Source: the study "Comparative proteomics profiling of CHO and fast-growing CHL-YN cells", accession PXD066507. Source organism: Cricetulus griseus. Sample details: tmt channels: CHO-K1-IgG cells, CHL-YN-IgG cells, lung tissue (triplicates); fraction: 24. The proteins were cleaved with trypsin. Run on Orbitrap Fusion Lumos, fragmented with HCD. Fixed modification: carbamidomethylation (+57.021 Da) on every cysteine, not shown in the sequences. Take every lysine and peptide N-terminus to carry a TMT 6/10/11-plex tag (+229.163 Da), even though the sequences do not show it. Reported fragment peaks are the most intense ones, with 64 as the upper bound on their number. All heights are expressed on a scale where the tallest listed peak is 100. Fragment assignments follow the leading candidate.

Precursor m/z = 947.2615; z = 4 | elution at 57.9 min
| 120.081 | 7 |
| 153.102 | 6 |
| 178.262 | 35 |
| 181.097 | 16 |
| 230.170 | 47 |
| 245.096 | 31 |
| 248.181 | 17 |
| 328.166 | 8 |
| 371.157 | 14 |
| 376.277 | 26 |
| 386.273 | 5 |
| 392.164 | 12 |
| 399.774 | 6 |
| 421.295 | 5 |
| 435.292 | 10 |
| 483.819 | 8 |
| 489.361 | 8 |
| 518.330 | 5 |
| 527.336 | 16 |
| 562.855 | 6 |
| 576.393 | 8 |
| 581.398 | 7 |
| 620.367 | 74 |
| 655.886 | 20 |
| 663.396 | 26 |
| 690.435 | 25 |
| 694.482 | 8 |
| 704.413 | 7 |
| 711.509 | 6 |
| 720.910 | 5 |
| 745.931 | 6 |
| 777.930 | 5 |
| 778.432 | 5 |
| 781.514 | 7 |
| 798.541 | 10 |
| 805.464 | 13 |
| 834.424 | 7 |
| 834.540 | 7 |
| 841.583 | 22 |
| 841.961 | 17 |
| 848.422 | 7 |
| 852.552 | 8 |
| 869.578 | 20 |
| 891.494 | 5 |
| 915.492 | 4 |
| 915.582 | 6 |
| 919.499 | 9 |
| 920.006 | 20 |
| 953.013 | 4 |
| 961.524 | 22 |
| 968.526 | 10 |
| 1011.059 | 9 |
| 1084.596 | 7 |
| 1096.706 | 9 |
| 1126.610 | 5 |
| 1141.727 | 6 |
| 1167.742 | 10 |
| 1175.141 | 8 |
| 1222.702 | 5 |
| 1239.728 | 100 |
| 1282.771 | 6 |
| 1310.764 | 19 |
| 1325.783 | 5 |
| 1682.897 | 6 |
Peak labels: y1 = 376.277 | y2 = 489.361 | y3 = 576.393 | y4 = 690.435 | y5 = 805.464 | y6 = 968.526 | y7 = 1325.783 | y7++ = 663.396 | y8++ = 720.910 | y10++ = 841.961 | y11++ = 891.494 | y12++ = 920.006 | b1 = 386.273 | b4 = 711.509 | b5 = 798.541 | b5++ = 399.774 | b6 = 869.578 | b6++ = 435.292 | b7++ = 483.819 | b8++ = 527.336 | b9++ = 562.855 | b10 = 1239.728 | b10++ = 620.367 | b11 = 1310.764 | b11++ = 655.886 | b12++ = 704.413 | b13++ = 777.930 | b3-NH3 = 581.398 | b4-NH3 = 694.482 | b5-NH3 = 781.514 | b6-NH3 = 852.552 | b8-H2O++ = 518.330 | b10-NH3 = 1222.702 | a6 = 841.583 | a11 = 1282.771 | int(PM[Oxidation]) = 245.096 | int(PSAD) = 371.157 | int(PM[Oxidation]F) = 392.164 | imm(F) = 120.081 | tag ion = 230.170 | b13++ iso1 = 778.432
Potential peptides: {"RVIISAPSADAPM[Oxidation]FVM[Oxidation]GVNQDKYDNSLK": "confident, 99%"}
Elemental formula: C158[13C]12H276N39[15N]3O50S2; Theoretical neutral mass: 3785.0101 Da; Precursor error: +1.8 ppm; Intensity explained: 75%; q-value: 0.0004; Stretches of unproven order: V2-I4, F14-M16, N19-Q20